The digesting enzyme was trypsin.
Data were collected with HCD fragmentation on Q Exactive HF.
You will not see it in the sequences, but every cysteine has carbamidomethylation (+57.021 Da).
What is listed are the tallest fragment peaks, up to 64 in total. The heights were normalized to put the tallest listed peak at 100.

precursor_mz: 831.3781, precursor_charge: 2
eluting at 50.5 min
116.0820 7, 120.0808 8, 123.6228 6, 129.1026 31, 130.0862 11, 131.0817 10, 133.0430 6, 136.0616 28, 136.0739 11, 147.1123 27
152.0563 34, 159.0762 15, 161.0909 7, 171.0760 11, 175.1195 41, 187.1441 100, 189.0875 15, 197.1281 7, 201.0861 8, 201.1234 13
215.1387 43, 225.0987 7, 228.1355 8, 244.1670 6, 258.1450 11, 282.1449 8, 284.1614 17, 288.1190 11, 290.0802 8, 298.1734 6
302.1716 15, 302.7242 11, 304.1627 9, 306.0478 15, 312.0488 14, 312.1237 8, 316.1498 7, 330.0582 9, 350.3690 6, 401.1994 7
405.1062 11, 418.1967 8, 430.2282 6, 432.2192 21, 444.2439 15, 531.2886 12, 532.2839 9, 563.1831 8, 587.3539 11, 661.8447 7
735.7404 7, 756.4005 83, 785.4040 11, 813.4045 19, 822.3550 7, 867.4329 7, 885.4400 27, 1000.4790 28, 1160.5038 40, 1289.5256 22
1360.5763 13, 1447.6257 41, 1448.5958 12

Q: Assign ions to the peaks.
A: {"175.12": "y(1)", "304.16": "y(2)", "432.22": "y(3)", "531.29": "y(4)", "756.40": "y(6)", "885.44": "y(7)", "1000.48": "y(8)", "1160.50": "y(9)", "1289.53": "y(10)", "1360.58": "y(11)", "1447.63": "y(12)", "215.14": "b(2)", "302.17": "b(3)", "867.43": "y(7)-H2O", "197.13": "b(2)-H2O", "284.16": "b(3)-H2O", "187.14": "a(2)", "131.08": "internal SA-CO", "159.08": "internal SA", "201.09": "internal AE", "201.12": "internal IS", "228.14": "internal QV", "288.12": "internal SAE", "290.08": "internal EC", "405.11": "internal ECD", "133.04": "immonium C(cam)"}

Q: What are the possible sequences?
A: TISAECDEPQVQER, very high

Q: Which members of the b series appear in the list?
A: b2 and b3.

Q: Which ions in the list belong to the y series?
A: y1, y2, y3, y4, y6, y7, y8, y9, y10, y11 and y12.